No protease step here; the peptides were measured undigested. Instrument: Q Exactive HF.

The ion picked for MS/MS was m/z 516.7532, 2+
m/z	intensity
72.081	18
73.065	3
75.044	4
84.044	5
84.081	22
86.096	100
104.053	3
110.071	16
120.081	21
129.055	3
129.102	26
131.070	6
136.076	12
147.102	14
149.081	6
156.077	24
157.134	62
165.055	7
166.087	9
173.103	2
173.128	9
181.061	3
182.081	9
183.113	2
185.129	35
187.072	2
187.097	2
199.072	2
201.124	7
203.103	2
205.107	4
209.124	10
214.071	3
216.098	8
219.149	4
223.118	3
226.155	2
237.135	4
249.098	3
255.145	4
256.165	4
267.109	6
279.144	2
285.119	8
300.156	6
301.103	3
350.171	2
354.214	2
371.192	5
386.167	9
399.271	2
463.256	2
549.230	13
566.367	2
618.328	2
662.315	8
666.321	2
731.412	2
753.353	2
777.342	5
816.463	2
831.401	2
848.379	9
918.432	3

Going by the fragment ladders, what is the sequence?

Precursor: m/z 516.7532; charge: 2+; neutral mass: 1031.492 Da.

y-ion ladder, read starting at the C-terminus, from H2O plus a proton (19.018):
y1 156.077: +137.059 = H
y2 285.119: +129.042 = E
y3 386.167: +101.048 = T
y4 549.230: +163.063 = Y
y5 662.315: +113.085 = L/I
y6 777.342: +115.027 = D
y7 848.379: +71.037 = A
From the final y ion to the full peptide (MH+): 184.12 = a gap that could be A + L/I

b series, N-terminal end first, starting from the mass of a proton (1.007):
b2 185.129: +184.122 = a gap that could be A + L/I
b3 256.165: +71.036 = A
b4 371.192: +115.027 = D

Combined: [gap 184.122]ADLYTEH. These steps give only the mass of each gap. Leu and Ile weigh the same, so both are written L.

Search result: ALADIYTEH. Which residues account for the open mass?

184.122 Da is AL, whose residues add up to 184.121.
Peptide mass: 1031.492 Da (calculated).

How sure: 0.99
Annotated peaks:
84.044: imm. E-H2O
86.096: imm. L/I
110.071: imm. H
136.076: imm. Y
156.077: y1
157.134: a2
185.129: b2
187.072: int(AD)
256.165: b3
267.109: y2-H2O
285.119: y2
300.156: int(LAD)
371.192: b4
386.167: y3
549.230: y4
662.315: y5
777.342: y6
848.379: y7